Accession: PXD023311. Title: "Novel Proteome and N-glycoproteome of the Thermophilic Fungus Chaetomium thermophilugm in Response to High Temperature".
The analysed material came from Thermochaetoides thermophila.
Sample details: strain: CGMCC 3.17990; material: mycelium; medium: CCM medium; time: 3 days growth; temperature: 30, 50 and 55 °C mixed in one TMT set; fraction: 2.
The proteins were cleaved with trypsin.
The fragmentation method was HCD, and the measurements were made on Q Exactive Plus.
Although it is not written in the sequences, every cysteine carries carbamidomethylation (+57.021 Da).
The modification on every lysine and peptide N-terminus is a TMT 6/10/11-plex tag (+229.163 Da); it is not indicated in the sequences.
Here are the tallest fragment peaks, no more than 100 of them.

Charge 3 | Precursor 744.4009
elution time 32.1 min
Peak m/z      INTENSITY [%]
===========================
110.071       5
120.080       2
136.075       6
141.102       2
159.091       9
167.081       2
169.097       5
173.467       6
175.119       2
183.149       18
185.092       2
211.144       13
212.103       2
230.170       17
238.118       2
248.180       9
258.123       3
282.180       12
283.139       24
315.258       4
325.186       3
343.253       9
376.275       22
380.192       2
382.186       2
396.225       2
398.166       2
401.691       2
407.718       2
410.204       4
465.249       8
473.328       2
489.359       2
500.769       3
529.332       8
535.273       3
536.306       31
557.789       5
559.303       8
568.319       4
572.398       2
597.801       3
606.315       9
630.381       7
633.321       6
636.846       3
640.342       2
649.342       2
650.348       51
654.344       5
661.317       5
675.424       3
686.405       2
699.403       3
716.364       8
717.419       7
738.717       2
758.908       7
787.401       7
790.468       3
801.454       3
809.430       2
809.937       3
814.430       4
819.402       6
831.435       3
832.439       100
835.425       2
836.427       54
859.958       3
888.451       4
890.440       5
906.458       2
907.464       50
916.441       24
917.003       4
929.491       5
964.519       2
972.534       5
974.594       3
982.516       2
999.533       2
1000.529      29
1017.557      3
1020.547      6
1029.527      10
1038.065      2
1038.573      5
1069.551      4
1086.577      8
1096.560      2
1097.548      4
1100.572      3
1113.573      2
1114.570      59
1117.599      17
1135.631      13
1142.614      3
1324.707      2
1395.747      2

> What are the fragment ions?
832.439 b5
1114.570 b8
836.427 y4
650.348 y3
907.464 y5
536.306 y2
1000.529 b7
283.139 int. PAN
376.275 y1
183.149 int. PL-CO
1117.599 y7
230.170 whole tag
211.144 int. PL
282.180 int. PLA
159.091 Imm-W
343.253 b1
559.303 y7^2
1086.577 a8
529.332 b2
630.381 b3
1020.547 y6
633.321 y3-NH3
819.402 y4-NH3
890.440 y5-NH3
972.534 a7
929.491 b6
169.097 int. PA
814.430 b5-H2O
1097.548 b8-NH3
410.204 y4-NH3^2
315.258 a1
1100.572 y7-NH3
325.186 int. NPL
699.403 b4-H2O
258.123 int. AW
1395.747 b11
1324.707 b10
212.103 int. NP
738.717 p-NH3^3
396.225 int. ANPL
380.192 int. PANP
398.166 int. DPAN
1096.560 b8-H2O
982.516 b7-H2O
141.102 int. PA-CO

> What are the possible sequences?
IWTSDPANPLAWNCK
Certainty: probable, 90%

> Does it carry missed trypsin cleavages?
Zero missed sites.

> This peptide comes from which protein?
Protein transport protein SEC13 (SEC13, G0SA60, Chaetomium thermophilum), residues 246 to 260.